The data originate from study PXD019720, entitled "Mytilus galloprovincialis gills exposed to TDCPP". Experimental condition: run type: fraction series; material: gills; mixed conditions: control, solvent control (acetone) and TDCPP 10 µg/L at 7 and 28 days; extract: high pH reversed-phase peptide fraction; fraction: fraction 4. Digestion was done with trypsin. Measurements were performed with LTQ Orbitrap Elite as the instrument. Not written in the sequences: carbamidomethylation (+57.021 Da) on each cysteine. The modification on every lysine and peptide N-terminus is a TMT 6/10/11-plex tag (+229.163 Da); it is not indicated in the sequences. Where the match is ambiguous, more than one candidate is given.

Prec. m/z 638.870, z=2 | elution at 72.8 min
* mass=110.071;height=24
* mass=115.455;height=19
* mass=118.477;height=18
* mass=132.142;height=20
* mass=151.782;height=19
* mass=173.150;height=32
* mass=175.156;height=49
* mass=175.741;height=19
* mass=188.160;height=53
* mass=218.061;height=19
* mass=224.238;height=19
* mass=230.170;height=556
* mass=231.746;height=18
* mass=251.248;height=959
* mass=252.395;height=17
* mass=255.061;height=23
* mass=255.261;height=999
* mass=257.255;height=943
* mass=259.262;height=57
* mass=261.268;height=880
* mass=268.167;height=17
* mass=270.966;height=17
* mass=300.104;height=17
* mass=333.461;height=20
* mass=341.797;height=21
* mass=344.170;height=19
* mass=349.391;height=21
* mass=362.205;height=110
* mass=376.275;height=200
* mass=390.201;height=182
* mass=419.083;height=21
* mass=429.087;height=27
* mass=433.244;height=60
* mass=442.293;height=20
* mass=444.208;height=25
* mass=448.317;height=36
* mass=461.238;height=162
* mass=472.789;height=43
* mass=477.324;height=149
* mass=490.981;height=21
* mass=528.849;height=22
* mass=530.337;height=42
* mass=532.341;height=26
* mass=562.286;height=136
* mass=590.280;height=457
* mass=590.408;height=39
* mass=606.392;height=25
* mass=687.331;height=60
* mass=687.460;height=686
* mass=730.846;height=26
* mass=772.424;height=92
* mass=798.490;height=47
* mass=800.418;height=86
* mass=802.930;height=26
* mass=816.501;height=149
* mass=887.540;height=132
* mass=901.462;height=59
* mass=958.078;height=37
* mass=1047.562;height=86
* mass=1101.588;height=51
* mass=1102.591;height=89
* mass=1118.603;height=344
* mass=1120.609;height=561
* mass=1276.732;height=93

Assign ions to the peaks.
376.28	y(1) +K
477.32	y(2) +T
590.41	y(3) +L
687.46	y(4) +P
816.50	y(5) +E
887.54	y(6) +A
390.20	b(1) +C
461.24	b(2) +A
590.28	b(3) +E
687.33	b(4) +P
800.42	b(5) +L
901.46	b(6) +T
798.49	y(5)-H2O
362.21	a(1)
433.24	a(2)
562.29	a(3)
772.42	a(5)
1276.73	p
230.17	whole tag

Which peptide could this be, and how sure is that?
CAEPLTK
Confidence in the match: near certain, 99%
Other possibilities: n/a

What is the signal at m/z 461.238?
m/z 461.238 is labelled b(2), which refers to the first 2 residues (CA), charge 1+.

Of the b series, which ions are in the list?
b1, b2, b3, b4, b5 and b6.

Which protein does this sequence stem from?
Protein FAM136A (MGAL_10B013785, A0A8B6EIP6), residues 36 to 42.